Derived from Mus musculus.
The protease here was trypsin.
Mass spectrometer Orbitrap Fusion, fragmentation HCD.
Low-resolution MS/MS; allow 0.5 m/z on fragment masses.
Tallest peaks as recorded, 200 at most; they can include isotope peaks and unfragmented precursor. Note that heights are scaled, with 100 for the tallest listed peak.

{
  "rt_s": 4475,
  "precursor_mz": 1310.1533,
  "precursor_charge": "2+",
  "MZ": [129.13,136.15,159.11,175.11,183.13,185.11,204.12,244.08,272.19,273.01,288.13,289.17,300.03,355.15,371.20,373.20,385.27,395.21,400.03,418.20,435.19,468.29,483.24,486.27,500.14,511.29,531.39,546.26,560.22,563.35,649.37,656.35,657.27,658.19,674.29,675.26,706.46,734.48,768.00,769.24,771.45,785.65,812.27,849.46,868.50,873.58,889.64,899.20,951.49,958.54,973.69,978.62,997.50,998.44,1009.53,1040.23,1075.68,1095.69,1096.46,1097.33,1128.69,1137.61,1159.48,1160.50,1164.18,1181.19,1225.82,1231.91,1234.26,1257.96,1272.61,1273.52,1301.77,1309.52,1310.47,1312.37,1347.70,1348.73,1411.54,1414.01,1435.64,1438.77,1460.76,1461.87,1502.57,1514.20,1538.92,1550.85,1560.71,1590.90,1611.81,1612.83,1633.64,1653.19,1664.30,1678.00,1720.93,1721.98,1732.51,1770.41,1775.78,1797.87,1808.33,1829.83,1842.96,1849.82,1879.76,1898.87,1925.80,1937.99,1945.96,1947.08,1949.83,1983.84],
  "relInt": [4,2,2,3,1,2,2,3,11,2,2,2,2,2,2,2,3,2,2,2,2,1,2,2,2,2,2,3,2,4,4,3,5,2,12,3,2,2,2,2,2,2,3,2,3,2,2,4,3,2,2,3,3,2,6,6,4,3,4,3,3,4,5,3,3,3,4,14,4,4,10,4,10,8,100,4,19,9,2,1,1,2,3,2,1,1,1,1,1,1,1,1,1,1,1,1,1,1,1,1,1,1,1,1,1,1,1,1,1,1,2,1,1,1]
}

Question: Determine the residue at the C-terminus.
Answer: R (arginine).

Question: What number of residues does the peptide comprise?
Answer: Number of residues: 23.

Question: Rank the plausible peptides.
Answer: SSKDQQPQMELPLQGCSITYIPR (confidence 0.99)

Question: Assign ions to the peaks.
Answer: 136.15 = Y immonium, 272.19 = y2, 385.27 = y3, 418.20 = b4, 531.39 = y4-NH3, 546.26 = b5, 649.37 = y5, 656.35 = b6-H2O, 657.27 = b6-NH3, 658.19 = b6-NH3 M+1, 674.29 = b6, 675.26 = b6 M+1, 771.45 = b7, 849.46 = y7, 973.69 = y17²⁺, 1009.53 = y9, 1137.61 = y10, 1159.48 = b10, 1160.50 = b10 M+1, 1272.61 = b11, 1273.52 = b11 M+1, 1347.70 = y12, 1348.73 = y12 M+1, 1460.76 = y13, 1461.87 = y13 M+1, 1720.93 = y15, 1721.98 = y15 M+1, 1945.96 = y17, 1947.08 = y17 M+1

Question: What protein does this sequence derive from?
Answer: Actin filament-associated protein 1 (Afap1, Q80YS6), residues 185 to 207.